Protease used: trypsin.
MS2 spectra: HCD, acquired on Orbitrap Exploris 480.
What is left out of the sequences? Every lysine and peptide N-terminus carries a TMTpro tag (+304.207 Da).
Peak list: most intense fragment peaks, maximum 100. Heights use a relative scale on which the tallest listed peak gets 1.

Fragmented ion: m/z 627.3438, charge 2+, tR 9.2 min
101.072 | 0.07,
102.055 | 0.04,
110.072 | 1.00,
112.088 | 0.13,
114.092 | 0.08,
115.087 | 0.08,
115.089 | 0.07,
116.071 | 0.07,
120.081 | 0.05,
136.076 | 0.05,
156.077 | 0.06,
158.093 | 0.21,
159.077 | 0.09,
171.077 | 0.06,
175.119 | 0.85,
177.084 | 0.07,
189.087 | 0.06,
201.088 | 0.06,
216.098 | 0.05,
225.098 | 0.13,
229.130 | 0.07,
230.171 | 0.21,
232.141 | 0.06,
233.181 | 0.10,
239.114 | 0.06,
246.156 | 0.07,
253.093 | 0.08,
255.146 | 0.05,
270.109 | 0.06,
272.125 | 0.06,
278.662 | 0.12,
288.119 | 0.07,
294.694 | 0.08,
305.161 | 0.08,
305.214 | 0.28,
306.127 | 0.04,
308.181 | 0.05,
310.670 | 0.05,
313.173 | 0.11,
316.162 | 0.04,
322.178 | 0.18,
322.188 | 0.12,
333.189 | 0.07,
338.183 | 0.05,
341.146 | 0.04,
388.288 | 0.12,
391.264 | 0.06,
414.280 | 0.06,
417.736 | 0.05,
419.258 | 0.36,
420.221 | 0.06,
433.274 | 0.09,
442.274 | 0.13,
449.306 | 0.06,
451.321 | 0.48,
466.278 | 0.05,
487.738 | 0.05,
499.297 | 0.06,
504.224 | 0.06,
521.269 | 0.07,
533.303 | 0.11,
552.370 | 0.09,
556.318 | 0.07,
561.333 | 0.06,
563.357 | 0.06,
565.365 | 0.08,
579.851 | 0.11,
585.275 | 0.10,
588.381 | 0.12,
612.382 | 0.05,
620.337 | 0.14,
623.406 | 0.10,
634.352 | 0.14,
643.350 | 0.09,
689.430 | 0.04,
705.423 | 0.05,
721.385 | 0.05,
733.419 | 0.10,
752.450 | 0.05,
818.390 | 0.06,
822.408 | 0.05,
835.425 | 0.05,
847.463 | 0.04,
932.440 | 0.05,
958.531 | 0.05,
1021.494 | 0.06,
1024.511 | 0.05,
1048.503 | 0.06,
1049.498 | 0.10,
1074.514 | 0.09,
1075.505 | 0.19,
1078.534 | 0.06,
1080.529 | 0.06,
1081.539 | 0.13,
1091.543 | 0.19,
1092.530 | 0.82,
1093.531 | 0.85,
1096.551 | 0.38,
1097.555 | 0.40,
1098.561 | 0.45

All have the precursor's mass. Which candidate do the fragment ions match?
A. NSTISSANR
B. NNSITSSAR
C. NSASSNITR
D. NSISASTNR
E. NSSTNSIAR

Answer: B
Series b and y, matched ions: 3 for A, 12 for B, 3 for C, 3 for D and 4 for E.

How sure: 0.99
Fragment matches:
y1: 175.119
y2: 246.156
y3: 333.189
y4: 420.221
y5: 521.269
y6: 634.352
y7: 721.385
y8: 835.425
b1: 419.258
b2: 533.303
b3: 620.337
b4: 733.419
y1-NH3: 158.093
y2-NH3: 229.130
y3-NH3: 316.162
a1: 391.264
a4: 705.423
imm(R-NH3): 112.088
cleaved tag: 305.214